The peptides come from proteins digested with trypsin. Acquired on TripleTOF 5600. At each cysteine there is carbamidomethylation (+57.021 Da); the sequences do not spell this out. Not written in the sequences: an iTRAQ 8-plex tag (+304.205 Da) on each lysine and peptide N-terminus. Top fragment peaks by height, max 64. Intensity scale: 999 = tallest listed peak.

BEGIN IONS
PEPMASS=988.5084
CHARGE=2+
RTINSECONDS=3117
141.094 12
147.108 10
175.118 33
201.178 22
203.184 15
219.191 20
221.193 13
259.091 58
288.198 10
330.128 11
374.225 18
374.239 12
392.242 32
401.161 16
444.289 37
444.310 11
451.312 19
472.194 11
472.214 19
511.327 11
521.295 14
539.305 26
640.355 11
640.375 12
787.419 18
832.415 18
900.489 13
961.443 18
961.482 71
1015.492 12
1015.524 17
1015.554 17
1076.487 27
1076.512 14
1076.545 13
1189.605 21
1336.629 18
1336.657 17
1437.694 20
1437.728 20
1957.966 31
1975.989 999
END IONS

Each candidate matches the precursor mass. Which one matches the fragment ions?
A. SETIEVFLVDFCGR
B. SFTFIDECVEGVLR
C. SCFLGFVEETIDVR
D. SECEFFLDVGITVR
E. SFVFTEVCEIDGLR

Option: B; peptide: SFTFIDECVEGVLR. Matches among the b and y ions: 3 for A, 13 for B, 2 for C, 3 for D and 7 for E.

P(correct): 0.99
Peak assignments: [(175.118, "y(1)"), (288.198, "y(2)"), (392.242, "b(1)"), (444.289, "y(4)"), (511.327, "a(2)"), (521.295, "b(2)-H2O"), (539.305, "b(2)"), (640.355, "b(3)"), (787.419, "b(4)"), (832.415, "y(7)"), (900.489, "b(5)"), (961.482, "y(8)"), (1015.554, "b(6)"), (1076.512, "y(9)"), (1189.605, "y(10)"), (1336.657, "y(11)"), (1437.694, "y(12)"), (1975.989, "precursor")]